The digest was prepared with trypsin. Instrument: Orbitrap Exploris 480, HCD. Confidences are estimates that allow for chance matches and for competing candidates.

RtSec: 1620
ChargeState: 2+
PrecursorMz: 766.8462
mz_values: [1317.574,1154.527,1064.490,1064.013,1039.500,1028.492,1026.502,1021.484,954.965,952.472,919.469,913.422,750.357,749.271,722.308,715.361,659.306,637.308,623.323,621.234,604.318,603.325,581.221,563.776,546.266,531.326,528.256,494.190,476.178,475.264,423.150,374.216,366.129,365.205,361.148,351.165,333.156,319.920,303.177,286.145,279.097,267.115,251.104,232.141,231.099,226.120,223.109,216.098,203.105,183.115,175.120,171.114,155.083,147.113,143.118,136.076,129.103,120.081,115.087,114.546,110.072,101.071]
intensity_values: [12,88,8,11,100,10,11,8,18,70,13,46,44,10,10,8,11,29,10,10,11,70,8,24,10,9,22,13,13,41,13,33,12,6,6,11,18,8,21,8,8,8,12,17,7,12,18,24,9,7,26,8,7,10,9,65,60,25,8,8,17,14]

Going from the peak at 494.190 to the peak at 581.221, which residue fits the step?
The gap comes to 87.031. The residue that fits is serine (S), residue mass 87.032.

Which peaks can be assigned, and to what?
y1 +R: 175.120
y2 +G: 232.141
y3 +A: 303.177
y4 +A: 374.216
y5 +T: 475.264
y6 +Q: 603.325
y8 +WY: 952.472
y9 +S: 1039.500
y10 +D: 1154.527
b3 +AGS: 216.098
b5 +YD: 494.190
b6 +S: 581.221
y9-18: 1021.484
b4-18: 361.148
b5-18: 476.178
a2: 101.071
int SY-28: 223.109
int SY: 251.104
int YD: 279.097
int SYD: 366.129
int GSYD: 423.150
imm Y: 136.076

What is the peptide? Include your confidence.
AGSYDSWYQTAAGR (99%)

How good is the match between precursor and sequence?
The calculated m/z equals 766.8419; accordingly, the error equals +5.7 ppm.

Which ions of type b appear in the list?
b3, b5 and b6.